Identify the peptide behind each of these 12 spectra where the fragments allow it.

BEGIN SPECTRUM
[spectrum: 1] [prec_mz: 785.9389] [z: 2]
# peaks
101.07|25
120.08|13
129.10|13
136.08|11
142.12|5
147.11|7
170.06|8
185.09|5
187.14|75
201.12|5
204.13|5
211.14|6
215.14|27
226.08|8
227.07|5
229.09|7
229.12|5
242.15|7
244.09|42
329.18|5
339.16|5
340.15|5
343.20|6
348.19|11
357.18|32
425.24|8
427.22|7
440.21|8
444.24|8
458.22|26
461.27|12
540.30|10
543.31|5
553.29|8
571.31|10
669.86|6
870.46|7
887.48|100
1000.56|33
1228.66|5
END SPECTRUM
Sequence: TIQDILPSLELSNK
Confidence: secure
Modified residues: none; Elemental formula: C69H119N17O24; Monoisotopic mass: 1569.8614 Da; Mass error: +1.2 ppm; Order taken from the database: T1-I2, P7-E10, S12-N13
Identified fragments:
887.48: y8
187.14: a2
244.09: int(QD)
1000.56: y9
357.18: int(IQD)
215.14: b2
458.22: b4
101.07: immonium Q
129.10: y1-H2O
461.27: y4
348.19: y3
540.30: int(PSLEL)
571.31: b5
440.21: b4-H2O
444.24: y8++
870.46: y8-NH3
242.15: int(IQ)
147.11: y1
427.22: int(PSLE)
669.86: y12-H2O++
343.20: b3
211.14: int(LP)
201.12: int(SL)
543.31: a5
229.12: int(DI)
185.09: int(PS)

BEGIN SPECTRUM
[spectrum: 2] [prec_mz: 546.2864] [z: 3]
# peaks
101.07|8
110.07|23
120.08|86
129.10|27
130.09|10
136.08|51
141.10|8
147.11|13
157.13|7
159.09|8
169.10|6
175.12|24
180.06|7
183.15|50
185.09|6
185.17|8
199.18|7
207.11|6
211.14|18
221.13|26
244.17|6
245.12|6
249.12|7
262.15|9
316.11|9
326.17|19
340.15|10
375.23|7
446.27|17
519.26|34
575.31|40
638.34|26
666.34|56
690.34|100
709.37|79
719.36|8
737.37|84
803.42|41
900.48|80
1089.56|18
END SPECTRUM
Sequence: R[+14.0157]FGSGFAPLDEALSR
Confidence: probable
Modified residues: methylation on R1; Elemental formula: C73H113N21O22; Monoisotopic mass: 1635.8369 Da; Mass error: +0.3 ppm; Order taken from the database: R1-G5
Identified fragments:
690.34: y6
120.08: immonium F
737.37: b7
900.48: y8
709.37: a7
666.34: b6
183.15: int(PL-CO)
803.42: y7
575.31: y5
519.26: b5
638.34: a6
175.12: y1
326.17: int(PLD)
211.14: int(PL)
446.27: y4
262.15: y2
316.11: int(DEA)
719.36: b7-H2O
141.10: int(AP-CO)
375.23: y3
169.10: int(AP)
245.12: y2-NH3

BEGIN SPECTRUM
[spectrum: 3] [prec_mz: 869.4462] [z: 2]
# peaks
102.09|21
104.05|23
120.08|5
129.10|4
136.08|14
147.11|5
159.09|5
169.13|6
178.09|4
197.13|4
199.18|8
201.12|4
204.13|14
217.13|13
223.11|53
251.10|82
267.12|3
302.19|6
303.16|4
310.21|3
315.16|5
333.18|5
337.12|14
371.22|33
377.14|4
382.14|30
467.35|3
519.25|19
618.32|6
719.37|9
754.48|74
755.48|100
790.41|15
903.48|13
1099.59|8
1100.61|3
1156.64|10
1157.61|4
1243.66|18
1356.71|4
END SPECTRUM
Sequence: SYMLSGPVLATVWEGK
Confidence: secure
Modified residues: none; Elemental formula: C80H124N18O23S; Monoisotopic mass: 1736.8807 Da; Mass error: -1.7 ppm; Order taken from the database: S1-Y2, G6-V8
Identified fragments:
251.10: b2
223.11: a2
382.14: b3
104.05: immonium M
519.25: y4
1243.66: y12
790.41: y7
204.13: y2
136.08: immonium Y
903.48: y8
1156.64: y11
719.37: y6
169.13: int(PV-CO)
618.32: y5
333.18: y3
147.11: y1
159.09: immonium W
315.16: y3-H2O
197.13: int(PV)
129.10: y1-H2O
201.12: int(LS)
310.21: int(PVL)

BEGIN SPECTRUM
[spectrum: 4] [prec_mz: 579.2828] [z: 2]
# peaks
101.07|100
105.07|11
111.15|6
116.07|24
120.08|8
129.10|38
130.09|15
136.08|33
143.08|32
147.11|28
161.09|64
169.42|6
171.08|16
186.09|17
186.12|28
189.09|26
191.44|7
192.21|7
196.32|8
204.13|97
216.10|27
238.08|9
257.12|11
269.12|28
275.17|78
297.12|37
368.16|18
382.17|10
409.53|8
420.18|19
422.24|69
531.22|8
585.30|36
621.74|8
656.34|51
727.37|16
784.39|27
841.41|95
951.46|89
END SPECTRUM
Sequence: TSQGGAAYFAGK
Confidence: secure
Modified residues: none; Elemental formula: C51H76N14O17; Monoisotopic mass: 1156.5513 Da; Mass error: -0.2 ppm; Order taken from the database: T1-S2, G5-A6
Identified fragments:
101.07: immonium Q
204.13: y2
841.41: y9
275.17: y3
422.24: y4
161.09: a2
656.34: y6
129.10: y1-H2O
585.30: y5
136.08: immonium Y
143.08: int(AA)
147.11: y1
186.12: y2-H2O
216.10: int(SQ)
784.39: y8
189.09: b2
186.09: int(QG)
171.08: b2-H2O
130.09: y1-NH3
257.12: int(GGAA)
382.17: int(AYF)
120.08: immonium F

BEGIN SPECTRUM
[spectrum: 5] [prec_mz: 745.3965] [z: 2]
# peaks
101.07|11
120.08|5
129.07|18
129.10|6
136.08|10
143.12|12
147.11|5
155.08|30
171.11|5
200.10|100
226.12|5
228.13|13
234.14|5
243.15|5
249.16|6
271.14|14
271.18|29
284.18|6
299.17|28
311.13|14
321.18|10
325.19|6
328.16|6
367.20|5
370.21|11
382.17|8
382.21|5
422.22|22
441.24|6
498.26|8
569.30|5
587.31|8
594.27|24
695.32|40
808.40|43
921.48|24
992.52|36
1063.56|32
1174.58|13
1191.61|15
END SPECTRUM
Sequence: GAAVQAAILTGDTSSK
Confidence: secure
Modified residues: none; Elemental formula: C62H108N18O24; Monoisotopic mass: 1488.7784 Da; Mass error: +0.0 ppm; Order taken from the database: G1-A2, G11-D12
Identified fragments:
200.10: b3
808.40: y8
695.32: y7
992.52: y10
1063.56: y11
271.18: a4
299.17: b4
594.27: y6
921.48: y9
422.22: y4
129.07: b2
1191.61: y12
271.14: int(QAA)
1174.58: y12-NH3
228.13: int(VQ)
143.12: int(AV-CO)
101.07: a2
370.21: int(AAVQ)
321.18: y3
587.31: y12-H2O++
498.26: b6
129.10: y1-H2O
171.11: int(AV)
147.11: y1
569.30: b7
234.14: y2

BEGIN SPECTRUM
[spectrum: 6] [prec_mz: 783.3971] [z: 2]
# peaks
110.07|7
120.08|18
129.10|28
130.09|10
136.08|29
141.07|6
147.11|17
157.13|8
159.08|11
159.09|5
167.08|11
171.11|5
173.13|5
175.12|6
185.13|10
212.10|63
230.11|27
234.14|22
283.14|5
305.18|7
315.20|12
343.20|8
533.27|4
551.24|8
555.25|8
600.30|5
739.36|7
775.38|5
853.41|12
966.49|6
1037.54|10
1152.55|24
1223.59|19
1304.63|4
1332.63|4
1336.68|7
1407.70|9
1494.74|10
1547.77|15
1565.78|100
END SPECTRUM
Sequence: no confident match

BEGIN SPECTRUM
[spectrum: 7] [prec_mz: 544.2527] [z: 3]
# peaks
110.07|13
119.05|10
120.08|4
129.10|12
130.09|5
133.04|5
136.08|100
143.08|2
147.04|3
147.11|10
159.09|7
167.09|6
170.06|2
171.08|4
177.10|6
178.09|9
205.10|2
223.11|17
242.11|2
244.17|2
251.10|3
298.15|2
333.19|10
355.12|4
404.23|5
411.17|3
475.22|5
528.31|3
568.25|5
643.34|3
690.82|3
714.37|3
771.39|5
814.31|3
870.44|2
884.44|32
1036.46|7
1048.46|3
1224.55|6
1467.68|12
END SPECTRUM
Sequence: YSGVC[+57.0215]H[+57.0215]TDLHAWK
Confidence: favoured
Identified fragments:
136.08: immonium Y
223.11: a2
110.07: immonium H
1467.68: y12
129.10: y1-H2O
147.11: y1
333.19: y2
159.09: immonium W
1224.55: y9
404.23: y3
133.04: immonium C(cam)
130.09: y1-NH3
355.12: int(C[+57.0215]H[+57.0215])
251.10: b2
690.82: y11++
870.44: y7

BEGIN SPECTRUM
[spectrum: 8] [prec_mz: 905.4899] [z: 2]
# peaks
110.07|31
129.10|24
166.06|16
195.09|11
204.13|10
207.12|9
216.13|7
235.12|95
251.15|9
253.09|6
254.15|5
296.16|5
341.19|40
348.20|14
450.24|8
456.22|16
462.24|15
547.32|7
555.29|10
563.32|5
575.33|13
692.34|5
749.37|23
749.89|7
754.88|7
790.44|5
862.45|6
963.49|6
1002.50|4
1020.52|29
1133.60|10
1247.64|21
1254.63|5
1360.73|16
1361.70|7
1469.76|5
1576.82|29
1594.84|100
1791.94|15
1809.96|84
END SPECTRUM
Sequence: unassigned

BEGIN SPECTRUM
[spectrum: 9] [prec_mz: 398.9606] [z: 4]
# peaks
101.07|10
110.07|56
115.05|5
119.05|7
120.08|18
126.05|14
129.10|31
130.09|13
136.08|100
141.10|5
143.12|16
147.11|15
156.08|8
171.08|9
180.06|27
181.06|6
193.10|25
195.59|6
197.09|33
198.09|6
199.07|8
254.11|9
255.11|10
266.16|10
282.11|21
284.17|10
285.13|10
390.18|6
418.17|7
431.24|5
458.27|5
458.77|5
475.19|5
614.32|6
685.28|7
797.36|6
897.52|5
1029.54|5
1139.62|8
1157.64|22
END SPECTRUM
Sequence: QSGYGGQTK[+14.0157]QIFHK
Confidence: outside chance
Identified fragments:
136.08: immonium Y
110.07: immonium H
129.10: y1-H2O
1157.64: y10
120.08: immonium F
147.11: y1
130.09: y1-NH3
101.07: a1
266.16: y2-H2O
284.17: y2
285.13: int(FH)
255.11: b3-H2O
1139.62: y10-H2O
199.07: b2-NH3
418.17: b4-H2O
198.09: b2-H2O
115.05: int(GG)
431.24: y3
458.77: y7++ 13C
458.27: y7++

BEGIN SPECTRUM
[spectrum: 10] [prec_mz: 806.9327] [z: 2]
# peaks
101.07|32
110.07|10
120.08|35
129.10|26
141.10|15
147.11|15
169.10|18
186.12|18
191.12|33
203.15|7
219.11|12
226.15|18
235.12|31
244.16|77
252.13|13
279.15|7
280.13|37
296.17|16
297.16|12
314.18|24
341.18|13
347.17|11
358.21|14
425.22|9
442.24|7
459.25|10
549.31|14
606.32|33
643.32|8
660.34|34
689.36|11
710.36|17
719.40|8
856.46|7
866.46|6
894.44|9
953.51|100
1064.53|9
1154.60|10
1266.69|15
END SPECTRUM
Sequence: AFQK[+57.0215]QPHIFTNPK
Confidence: favoured
Identified fragments:
953.51: y8
244.16: y2
120.08: immonium F
660.34: b5
191.12: a2
606.32: y5
101.07: immonium Q
235.12: int(PH)
129.10: y1-H2O
314.18: int(QK[+57.0215])
226.15: y2-H2O
710.36: int(PHIFTN)
1266.69: y10
147.11: y1
358.21: y3
341.18: y3-NH3
219.11: b2
689.36: y11-NH3++
347.17: b3
459.25: y4
110.07: immonium H
1154.60: b9
894.44: b7
643.32: b5-NH3
719.40: y6
442.24: int(QK[+57.0215]Q)
856.46: y7
866.46: a7

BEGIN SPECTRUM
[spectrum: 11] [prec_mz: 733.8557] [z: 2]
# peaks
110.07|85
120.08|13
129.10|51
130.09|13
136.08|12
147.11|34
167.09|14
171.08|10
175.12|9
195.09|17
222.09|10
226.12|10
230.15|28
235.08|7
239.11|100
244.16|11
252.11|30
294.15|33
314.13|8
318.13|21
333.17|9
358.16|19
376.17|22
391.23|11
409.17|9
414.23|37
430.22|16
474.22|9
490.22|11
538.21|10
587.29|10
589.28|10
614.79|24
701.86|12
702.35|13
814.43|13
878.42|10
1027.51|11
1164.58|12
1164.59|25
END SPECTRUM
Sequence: unassigned

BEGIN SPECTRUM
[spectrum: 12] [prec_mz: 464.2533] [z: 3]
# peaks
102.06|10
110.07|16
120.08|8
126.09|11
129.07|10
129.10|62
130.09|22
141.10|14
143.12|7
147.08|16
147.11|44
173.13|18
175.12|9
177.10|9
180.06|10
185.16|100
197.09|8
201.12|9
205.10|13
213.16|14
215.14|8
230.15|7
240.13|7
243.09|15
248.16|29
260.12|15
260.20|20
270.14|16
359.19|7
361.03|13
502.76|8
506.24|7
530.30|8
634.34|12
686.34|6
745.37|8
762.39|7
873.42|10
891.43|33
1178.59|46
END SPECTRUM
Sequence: unassigned

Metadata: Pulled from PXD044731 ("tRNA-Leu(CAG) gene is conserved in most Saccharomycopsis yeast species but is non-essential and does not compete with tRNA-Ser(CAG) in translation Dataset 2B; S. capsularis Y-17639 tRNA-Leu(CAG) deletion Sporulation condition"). Taxon: Saccharomycopsis capsularis. The digestion used trypsin. The instrument used was Q Exactive. Fragment m/z values are singly charged equivalents where a charge could be assigned, and as recorded otherwise.